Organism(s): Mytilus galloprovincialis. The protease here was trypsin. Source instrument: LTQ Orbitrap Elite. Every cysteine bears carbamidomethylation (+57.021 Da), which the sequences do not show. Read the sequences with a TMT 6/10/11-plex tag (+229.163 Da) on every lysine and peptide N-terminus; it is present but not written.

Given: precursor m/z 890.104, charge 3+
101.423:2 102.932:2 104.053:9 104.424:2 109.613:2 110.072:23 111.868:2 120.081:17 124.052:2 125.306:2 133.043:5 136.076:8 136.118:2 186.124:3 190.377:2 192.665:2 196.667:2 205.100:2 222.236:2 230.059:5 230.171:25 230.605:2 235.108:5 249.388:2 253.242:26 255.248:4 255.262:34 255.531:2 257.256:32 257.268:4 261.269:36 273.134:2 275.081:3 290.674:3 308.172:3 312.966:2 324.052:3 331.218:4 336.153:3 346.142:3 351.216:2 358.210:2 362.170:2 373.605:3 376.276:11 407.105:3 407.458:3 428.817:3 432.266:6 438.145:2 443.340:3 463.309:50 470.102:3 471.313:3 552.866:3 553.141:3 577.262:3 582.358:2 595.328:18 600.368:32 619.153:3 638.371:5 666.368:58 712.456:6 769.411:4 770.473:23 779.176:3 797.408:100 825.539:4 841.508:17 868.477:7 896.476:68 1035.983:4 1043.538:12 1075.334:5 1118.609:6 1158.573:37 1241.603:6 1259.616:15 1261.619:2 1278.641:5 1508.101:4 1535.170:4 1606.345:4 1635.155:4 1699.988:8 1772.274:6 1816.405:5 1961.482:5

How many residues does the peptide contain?
19 residues in total.

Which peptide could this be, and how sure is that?
TTYAMVFDTMCNYAGLHSK, probability 99%

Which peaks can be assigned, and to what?
immonium M = 104.053, immonium H = 110.072, immonium F = 120.081, immonium C(cam) = 133.043, immonium Y = 136.076, whole tag = 230.171, internal YA = 235.108, internal CN = 275.081, internal GLH = 308.172, b1 = 331.218, internal TYA = 336.153, internal VFD = 362.170, y1 = 376.276, b2 = 432.266, internal CNY = 438.145, y2 = 463.309, y3-H2O = 582.358, b3 = 595.328, y3 = 600.368, a4 = 638.371, b4 = 666.368, a5 = 769.411, y5 = 770.473, b5 = 797.408, y6 = 841.508, a6 = 868.477, b6 = 896.476, b7 = 1043.538, y8 = 1118.609, b8 = 1158.573, b9-H2O = 1241.603, b9 = 1259.616, y9-NH3 = 1261.619, y9 = 1278.641

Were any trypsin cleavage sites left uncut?
None present.

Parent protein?
Transglutaminase-like domain-containing protein (MGAL_10B086807, A0A8B6H439), residues 725 to 743.

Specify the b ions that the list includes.
b1, b2, b3, b4, b5, b6, b7, b8 and b9.